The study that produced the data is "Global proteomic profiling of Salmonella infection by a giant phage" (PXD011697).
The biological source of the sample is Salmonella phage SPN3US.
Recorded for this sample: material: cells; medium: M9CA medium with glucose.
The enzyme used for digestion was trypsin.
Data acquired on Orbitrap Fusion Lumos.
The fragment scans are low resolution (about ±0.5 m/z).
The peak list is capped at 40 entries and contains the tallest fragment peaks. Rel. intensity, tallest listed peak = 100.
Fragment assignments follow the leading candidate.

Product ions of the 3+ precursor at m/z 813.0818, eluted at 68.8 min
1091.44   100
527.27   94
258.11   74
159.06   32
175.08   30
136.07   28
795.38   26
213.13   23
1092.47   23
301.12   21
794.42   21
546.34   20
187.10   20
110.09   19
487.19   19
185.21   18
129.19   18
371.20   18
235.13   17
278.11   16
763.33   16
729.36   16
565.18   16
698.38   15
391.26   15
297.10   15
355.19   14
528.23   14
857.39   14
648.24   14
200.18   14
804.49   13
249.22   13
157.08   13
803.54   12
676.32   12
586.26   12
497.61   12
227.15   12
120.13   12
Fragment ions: y(1) +R 175.08, y(5) 527.27, y(7) +SD 729.36, y(8) +Q 857.39, y(10) +PH 1091.44, y(10)(2+) 546.34, b(3) +TGV 258.11, b(4) +L 371.20, b(6) +YN 648.24, y(1)-H2O 157.08, imm. H 110.09, imm. Y 136.07, y(5) M+1 528.23, y(10) M+1 1092.47
Possible peptides:
  TGVLYNIN[+0.9840]GQWVPHQSDPVGVR (65%)
  TGVLYNINGQ[+0.9840]WVPHQSDPVGVR (10%)
  TGVLYN[+0.9840]INGQWVPHQSDPVGVR (5%)
  none of these (20%)
Neutral mass: 2436.224 Da